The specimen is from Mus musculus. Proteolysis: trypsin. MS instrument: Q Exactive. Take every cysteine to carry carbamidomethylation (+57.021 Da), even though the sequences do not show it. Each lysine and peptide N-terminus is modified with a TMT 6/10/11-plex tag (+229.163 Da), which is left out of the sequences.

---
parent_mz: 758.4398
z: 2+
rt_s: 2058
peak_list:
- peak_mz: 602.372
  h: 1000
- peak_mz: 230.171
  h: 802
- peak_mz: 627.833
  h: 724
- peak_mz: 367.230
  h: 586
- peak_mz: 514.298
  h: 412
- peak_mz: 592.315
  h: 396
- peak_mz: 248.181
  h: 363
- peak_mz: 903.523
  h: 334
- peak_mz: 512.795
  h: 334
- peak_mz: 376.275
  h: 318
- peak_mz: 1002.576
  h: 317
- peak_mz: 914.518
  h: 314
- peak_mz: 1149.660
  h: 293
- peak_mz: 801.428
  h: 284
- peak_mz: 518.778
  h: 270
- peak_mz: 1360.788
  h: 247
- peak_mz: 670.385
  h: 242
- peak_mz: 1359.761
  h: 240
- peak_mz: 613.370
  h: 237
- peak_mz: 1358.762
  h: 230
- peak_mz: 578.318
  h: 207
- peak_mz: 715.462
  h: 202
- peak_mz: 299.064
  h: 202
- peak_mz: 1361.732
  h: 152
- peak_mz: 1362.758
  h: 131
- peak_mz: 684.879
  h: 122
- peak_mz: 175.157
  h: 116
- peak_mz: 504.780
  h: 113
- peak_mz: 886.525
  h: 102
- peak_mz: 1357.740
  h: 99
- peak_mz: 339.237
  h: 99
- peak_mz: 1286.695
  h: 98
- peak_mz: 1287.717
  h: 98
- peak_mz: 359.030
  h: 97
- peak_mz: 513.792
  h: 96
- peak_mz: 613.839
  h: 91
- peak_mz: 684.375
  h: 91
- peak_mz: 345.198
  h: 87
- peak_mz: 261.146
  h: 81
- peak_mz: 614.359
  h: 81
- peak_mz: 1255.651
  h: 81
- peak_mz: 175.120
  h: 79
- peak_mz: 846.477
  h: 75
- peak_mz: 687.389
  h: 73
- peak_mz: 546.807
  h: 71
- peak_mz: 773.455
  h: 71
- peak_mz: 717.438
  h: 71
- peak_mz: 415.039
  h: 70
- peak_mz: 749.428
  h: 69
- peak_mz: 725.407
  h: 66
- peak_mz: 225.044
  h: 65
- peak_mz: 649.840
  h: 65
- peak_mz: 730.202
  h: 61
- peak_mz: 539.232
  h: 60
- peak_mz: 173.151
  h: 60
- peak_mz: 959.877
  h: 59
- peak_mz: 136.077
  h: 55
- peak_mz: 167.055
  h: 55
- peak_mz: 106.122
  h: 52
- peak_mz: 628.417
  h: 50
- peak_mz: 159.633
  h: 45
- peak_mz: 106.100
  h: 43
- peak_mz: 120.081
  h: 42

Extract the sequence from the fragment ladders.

Since the precursor at m/z 758.4398 has charge 2+, its neutral mass is 1514.865 Da.

We read the y series from the C-terminus, starting from water plus a proton (19.018):
y1 376.275: +357.257 = K(+229.16)
y3 602.372: +226.097 = possibly E + P (order not shown)
y4 715.462: +113.090 = L/I
y6 903.523: +188.061 = possibly G + M, or S + T (order not shown)
y7 1002.576: +99.053 = V
y8 1149.660: +147.084 = F
Mass difference, last y ion to MH+: 366.21 = H with the terminal +229.16

b ions: N-terminus first, starting mass one proton (1.007):
b1 367.230: +366.223 = H with the terminal +229.16
b2 514.298: +147.068 = F
b3 613.370: +99.072 = V
b4 670.385: +57.015 = G
b5 801.428: +131.043 = M
b6 914.518: +113.090 = L/I
Gap from the last b ion to MH+ - H2O: 583.34 = an open gap

Result: HFVGML[gap 226.097]K, incomplete where a mass is shown. Each L may be isoleucine.

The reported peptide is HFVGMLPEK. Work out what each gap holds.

226.097 Da is PE, whose residues add up to 226.095.
The whole peptide comes to 1514.869 Da, against 1514.865 measured.

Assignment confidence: high
Ions assigned: imm(F) 120.081, intact tag 230.171, a1 339.237, b1 367.230, y1 376.275, b2 514.298, y3 602.372, b3 613.370, b4 670.385, y4 715.462, parent-H2O^2+ 749.428, b5 801.428, y6 903.523, b6 914.518, y7 1002.576, y8 1149.660